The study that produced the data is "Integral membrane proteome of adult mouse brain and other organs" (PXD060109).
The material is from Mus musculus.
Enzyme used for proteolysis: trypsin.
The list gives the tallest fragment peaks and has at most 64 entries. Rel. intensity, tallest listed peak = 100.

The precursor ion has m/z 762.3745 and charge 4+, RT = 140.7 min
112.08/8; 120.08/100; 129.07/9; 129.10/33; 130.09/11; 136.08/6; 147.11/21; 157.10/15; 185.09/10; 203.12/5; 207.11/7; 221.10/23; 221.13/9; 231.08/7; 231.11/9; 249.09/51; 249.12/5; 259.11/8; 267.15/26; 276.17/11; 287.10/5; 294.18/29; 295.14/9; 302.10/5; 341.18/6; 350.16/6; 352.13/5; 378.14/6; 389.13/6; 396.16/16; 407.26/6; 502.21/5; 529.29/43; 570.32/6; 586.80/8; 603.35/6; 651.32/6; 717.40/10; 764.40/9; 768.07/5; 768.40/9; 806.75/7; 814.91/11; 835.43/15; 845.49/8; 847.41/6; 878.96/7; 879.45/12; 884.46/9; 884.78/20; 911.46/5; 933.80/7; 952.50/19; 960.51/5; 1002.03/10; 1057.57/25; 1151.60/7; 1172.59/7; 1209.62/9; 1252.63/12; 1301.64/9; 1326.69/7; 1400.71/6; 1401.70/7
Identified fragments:
ion	m/z
y1	147.11
y2	294.18
y3	407.26
y4	570.32
y5	717.40
y6	845.49
y7	960.51
y8	1057.57
y8^2+	529.29
y9	1172.59
y9^2+	586.80
y10	1301.64
y10^2+	651.32
y11	1400.71
y13^2+	814.91
y14^2+	878.96
y15^2+	952.50
y16^2+	1002.03
y19^2+	1151.60
y19^3+	768.07
y21^2+	1252.63
y21^3+	835.43
y22^3+	884.46
b2	249.09
b3	396.16
y1-H2O	129.10
y1-NH3	130.09
y2-H2O	276.17
b2-CH4SO	185.09
b2-H2O	231.08
a2	221.10
internal TF-CO	221.13
internal TF-H2O	231.11
internal TF	249.12
internal FF-CO	267.15
internal FF	295.14
internal DGE	302.10
internal PDK	341.18
internal SDGE	389.13
internal PDKFYI	764.40
Imm-F	120.08
Imm-Y	136.08
y19^3+ iso1	768.40
y14^2+ iso1	879.45
y22^3+ iso1	884.78
y11 iso1	1401.70
Likeliest peptide: M[Oxidation]TFFSDGELVFKDIVEDPDKFYIFK
Confidence in the match: 0.99
Cleavages seen: 19 of 24 | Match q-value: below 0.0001 | Taxon: Mus musculus | Neutral mass: 3045.469 Da